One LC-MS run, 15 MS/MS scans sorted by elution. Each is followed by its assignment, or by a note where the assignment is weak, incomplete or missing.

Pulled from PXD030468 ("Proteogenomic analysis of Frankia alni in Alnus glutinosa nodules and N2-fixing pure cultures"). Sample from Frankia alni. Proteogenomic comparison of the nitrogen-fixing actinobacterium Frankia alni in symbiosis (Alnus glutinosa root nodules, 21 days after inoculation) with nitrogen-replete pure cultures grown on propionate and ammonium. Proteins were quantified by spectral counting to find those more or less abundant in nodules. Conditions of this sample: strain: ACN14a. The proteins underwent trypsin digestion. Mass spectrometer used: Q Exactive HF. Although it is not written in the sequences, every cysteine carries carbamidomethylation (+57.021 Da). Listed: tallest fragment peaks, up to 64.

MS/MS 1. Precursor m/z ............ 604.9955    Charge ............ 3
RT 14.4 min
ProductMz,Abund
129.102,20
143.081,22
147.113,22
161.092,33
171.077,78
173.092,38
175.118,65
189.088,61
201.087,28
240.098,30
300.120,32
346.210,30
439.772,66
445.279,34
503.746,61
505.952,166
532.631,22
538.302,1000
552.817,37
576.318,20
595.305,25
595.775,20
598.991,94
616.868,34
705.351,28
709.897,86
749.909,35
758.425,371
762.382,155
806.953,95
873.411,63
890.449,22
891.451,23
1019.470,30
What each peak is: nothing assigned
Sequence: no peptide assigned

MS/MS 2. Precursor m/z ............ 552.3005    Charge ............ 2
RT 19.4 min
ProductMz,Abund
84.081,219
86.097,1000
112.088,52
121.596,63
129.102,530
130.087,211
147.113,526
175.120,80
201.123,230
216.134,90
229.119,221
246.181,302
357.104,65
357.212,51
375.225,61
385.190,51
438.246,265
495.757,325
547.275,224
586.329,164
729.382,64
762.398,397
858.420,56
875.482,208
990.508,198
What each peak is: nothing assigned
Sequence: no peptide assigned

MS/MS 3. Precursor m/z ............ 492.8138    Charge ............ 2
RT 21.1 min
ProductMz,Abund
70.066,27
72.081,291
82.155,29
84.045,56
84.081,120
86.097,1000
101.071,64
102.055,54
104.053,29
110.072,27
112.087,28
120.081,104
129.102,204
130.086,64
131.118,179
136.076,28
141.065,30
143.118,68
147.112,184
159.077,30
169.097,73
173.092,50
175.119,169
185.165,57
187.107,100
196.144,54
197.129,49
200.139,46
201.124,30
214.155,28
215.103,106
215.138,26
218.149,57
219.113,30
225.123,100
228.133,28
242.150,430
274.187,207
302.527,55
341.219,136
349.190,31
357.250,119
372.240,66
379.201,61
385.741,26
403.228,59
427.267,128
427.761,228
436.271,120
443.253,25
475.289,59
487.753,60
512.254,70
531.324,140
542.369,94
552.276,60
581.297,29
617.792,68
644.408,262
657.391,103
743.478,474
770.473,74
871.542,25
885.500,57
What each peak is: y1 (175.119), y2 (274.187), y3 (403.228), y4 (531.324), y5 (644.408), y6 (743.478), y6^2 (372.240), y7 (871.542), y7^2 (436.271), b2 (242.150), b3 (341.219), y7-H2O^2 (427.267), y7-NH3^2 (427.761), b2-NH3 (225.123), a2 (214.155), internal-QV-CO (200.139), internal-QV (228.133), immonium V (72.081), immonium E-H2O (84.045), immonium K-NH3 (84.081), immonium L/I (86.097), immonium Q (101.071), immonium E (102.055), immonium R-NH3 (112.087)
Sequence: IQVIKEVR
Est. probability: 99%
Modifications: none; Elemental formula: C44H81N13O12; Precursor mass error: +0.3 ppm; Cleavages seen: 7 of 7; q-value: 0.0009; Source protein: Large ribosomal subunit protein bL12 (rplL, Q0RRT2)

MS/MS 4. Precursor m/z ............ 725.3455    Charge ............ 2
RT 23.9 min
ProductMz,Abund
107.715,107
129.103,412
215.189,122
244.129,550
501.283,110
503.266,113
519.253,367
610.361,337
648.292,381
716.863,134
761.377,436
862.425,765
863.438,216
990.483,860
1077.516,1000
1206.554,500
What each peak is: nothing assigned
Sequence: no reliable match

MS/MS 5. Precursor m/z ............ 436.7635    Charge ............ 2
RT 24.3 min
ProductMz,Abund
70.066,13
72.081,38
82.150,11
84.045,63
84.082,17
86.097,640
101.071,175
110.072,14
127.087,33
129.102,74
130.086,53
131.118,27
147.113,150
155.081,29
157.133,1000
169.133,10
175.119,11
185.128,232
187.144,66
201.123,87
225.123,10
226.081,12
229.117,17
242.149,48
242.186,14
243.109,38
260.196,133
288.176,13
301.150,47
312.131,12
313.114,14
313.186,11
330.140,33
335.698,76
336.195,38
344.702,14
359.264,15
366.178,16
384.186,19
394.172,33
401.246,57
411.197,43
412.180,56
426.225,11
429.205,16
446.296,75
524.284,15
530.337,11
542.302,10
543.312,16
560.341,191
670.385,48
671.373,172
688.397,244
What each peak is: nothing assigned
Sequence: no peptide assigned

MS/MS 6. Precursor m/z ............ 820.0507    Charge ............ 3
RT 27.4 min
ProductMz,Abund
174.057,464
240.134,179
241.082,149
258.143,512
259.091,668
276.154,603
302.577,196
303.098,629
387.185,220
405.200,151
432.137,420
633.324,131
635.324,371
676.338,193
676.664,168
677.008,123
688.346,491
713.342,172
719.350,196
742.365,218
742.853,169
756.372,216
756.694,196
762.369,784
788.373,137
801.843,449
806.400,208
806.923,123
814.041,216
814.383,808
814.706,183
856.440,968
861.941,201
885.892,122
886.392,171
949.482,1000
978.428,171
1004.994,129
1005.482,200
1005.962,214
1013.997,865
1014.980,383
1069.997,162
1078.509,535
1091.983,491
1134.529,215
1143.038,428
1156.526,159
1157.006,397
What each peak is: nothing assigned
Sequence: unknown

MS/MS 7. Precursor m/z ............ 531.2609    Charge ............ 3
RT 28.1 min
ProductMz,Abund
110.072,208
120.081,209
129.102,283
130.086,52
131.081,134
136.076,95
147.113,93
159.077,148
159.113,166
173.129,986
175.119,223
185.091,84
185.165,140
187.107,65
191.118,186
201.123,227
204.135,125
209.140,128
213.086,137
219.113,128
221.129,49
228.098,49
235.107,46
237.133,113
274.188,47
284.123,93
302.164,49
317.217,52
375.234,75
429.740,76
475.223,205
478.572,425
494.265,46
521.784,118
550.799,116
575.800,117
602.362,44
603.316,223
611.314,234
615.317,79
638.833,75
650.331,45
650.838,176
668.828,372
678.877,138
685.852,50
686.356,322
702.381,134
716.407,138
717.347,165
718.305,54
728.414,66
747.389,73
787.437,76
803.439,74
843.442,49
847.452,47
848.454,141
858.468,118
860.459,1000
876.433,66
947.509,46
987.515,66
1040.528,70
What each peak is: nothing assigned
Sequence: no confident match

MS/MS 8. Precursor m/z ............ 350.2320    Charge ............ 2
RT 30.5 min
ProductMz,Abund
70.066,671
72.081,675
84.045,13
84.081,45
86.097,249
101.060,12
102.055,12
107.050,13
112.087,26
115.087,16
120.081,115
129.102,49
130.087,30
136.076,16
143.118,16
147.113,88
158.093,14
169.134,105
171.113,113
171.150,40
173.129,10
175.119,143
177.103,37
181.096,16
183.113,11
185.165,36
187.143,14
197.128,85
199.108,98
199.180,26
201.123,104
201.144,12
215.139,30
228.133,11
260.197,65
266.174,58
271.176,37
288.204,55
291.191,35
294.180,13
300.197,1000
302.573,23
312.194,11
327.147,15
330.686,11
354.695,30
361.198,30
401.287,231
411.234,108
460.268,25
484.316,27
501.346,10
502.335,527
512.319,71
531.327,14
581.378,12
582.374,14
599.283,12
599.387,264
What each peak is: nothing assigned
Sequence: unassigned

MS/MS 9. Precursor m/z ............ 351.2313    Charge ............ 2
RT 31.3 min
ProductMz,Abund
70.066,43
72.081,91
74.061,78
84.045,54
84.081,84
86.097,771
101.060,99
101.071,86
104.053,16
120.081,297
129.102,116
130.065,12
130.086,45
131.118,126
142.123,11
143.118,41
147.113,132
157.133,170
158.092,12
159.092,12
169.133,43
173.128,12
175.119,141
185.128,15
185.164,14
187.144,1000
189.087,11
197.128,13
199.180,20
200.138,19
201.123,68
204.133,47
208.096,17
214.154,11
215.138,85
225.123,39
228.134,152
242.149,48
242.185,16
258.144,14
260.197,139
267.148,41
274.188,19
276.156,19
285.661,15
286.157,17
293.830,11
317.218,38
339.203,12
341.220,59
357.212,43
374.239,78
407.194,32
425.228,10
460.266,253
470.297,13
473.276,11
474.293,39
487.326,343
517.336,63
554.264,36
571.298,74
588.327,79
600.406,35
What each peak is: nothing assigned
Sequence: unknown

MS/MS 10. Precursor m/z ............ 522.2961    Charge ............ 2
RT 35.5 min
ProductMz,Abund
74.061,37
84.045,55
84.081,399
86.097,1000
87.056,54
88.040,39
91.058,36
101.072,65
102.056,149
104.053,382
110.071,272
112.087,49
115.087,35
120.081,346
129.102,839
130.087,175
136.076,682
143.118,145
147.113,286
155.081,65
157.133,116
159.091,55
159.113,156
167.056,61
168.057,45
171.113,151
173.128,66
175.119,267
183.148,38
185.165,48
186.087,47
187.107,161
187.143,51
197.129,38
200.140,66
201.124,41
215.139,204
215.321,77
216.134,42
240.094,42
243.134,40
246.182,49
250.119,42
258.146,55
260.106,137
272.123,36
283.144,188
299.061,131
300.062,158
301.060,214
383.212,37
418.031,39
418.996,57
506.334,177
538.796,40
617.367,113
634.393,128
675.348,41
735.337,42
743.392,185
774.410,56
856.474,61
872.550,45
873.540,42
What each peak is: nothing assigned
Sequence: not identified

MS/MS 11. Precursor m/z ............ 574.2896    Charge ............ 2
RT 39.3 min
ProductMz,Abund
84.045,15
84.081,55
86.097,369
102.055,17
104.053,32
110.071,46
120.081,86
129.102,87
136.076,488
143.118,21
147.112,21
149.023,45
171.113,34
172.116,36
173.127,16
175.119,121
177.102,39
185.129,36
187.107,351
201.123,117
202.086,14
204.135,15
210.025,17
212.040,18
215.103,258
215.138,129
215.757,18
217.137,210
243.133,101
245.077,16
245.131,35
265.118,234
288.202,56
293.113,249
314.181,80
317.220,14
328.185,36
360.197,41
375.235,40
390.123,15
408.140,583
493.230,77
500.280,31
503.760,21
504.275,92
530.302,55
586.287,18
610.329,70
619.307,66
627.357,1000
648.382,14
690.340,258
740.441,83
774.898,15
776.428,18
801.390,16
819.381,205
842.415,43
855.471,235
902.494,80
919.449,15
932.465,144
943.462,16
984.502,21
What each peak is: nothing assigned
Sequence: no confident match

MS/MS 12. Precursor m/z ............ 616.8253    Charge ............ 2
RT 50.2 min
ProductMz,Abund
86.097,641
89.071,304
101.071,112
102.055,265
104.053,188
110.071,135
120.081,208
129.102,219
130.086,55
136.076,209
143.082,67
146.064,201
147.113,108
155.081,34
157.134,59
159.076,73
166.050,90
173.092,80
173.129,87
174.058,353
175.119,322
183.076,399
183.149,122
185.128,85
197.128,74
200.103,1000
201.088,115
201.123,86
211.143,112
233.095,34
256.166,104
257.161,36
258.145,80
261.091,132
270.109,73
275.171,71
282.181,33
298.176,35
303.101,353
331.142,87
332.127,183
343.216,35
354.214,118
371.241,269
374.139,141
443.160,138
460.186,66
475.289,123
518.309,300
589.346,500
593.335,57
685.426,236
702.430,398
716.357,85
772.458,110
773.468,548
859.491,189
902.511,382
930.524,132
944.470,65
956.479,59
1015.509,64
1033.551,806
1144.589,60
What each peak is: y1 (175.119), y3 (371.241), y4 (518.309), y5 (589.346), y6 (702.430), y7 (773.468), y8 (902.511), y9 (1033.551), b2 (200.103), b3 (331.142), b4 (460.186), y2-NH3 (257.161), y3-NH3 (354.214), y10-NH3 (1144.589), b2-NH3 (183.076), b4-NH3 (443.160), internal-AL-CO (157.134), internal-EA-CO (173.092), internal-AL (185.128), internal-PV (197.128), internal-EA (201.088), internal-ME-CO (233.095), internal-ALA (256.166), internal-ME (261.091), internal-MEA (332.127), immonium L/I (86.097), immonium Q (101.071), immonium E (102.055), immonium M (104.053), immonium F (120.081)
Sequence: AQMEALAFPVR
Est. probability: 99%
Modifications: none; Elemental formula: C55H89N15O15S; Precursor mass error: -1.8 ppm; Cleavages seen: 8 of 10; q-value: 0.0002; Source protein: Uncharacterized protein (FRAAL3789, Q0RJ80)

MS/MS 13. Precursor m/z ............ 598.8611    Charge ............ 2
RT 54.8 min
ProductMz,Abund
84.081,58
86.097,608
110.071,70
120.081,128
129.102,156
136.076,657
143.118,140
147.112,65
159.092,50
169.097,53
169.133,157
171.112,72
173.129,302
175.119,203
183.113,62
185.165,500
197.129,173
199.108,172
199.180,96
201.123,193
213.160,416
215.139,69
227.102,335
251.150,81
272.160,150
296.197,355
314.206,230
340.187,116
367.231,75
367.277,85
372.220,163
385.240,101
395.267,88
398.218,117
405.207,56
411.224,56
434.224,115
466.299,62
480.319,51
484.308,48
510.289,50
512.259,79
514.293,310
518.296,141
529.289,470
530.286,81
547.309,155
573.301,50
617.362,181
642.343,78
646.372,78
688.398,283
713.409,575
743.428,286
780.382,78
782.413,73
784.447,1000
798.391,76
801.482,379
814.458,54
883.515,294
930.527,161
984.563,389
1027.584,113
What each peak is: y1 (175.119), y4 (529.289), y6 (713.409), y7 (784.447), y8 (883.515), y9 (984.563), b2 (213.160), b3 (314.206), b5 (484.308), y4-NH3 (512.259), b3-H2O (296.197), b4-H2O (395.267), b5-H2O (466.299), a2 (185.165), internal-VA-CO (143.118), internal-AP (169.097), internal-VA (171.112), internal-TV-CO (173.129), internal-TV-H2O (183.113), internal-LT-H2O (197.129), internal-TV (201.123), internal-LT (215.139), internal-TVA (272.160), immonium L/I (86.097), immonium W (159.092)
Sequence: VLTVAIAPAWR
Est. probability: 95%
Modifications: none; Elemental formula: C57H93N15O13; Precursor mass error: -0.1 ppm; Cleavages seen: 6 of 10; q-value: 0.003; Source protein: AAA family Cell division control ATPase (Partial match) (FRAAL5516, Q0REG1)
Apparently also in the isolation window: IHFMLSSYAPVISAEK, charge 3, m/z 598.31; its peaks: y1 (147.112), b2 (251.150), b3 (398.218), y4 (434.224), y5 (547.309), b5 (642.343), y6 (646.372), y7 (743.428)

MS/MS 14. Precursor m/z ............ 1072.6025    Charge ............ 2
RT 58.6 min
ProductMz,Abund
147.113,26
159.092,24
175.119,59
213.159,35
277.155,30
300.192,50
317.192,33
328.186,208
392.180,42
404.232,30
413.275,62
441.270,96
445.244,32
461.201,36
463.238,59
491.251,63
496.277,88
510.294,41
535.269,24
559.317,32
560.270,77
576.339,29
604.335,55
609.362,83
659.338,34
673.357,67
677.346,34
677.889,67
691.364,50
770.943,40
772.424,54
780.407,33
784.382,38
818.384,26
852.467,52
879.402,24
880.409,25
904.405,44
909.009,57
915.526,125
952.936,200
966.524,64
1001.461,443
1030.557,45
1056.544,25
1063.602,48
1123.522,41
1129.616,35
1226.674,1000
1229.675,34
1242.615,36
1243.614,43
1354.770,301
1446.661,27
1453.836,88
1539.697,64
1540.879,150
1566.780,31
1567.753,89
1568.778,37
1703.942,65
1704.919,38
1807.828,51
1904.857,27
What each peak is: y1 (175.119), y3 (317.192), y5 (559.317), y9 (915.526), y10 (1030.557), y11 (1129.616), y12 (1226.674), y13 (1354.770), y13^2 (677.889), y14 (1453.836), y15 (1540.879), y15^2 (770.943), y16 (1703.942), y16^2 (852.467), y17^2 (909.009), y18^2 (966.524), b2 (213.159), b3 (328.186), b4 (441.270), b5 (604.335), b6 (691.364), b11 (1229.675), b6-H2O (673.357), b7-H2O (772.424), a3 (300.192), a4 (413.275), a5 (576.339), precursor-H2O^2 (1063.602), internal-LY (277.155), internal-DLY (392.180)
Sequence: VIDLYSVKPVDAATLLEAAR
Est. probability: 99%
Modifications: none; Elemental formula: C97H162N24O30; Precursor mass error: +0.7 ppm; Cleavages seen: 13 of 19; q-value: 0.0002; Source protein: Transketolase (TK) (tktB, Q0RP63)

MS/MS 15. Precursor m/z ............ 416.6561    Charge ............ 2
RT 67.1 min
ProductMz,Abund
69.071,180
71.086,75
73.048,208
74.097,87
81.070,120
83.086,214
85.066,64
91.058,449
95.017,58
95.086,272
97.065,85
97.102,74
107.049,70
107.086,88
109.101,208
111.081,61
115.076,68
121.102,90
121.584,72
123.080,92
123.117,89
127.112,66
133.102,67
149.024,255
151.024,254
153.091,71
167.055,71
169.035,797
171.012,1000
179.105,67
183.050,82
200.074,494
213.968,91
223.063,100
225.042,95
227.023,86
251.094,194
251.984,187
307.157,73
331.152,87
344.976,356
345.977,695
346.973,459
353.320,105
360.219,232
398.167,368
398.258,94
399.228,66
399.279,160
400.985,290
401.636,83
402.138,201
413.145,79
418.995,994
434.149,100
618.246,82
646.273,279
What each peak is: nothing assigned
Sequence: unknown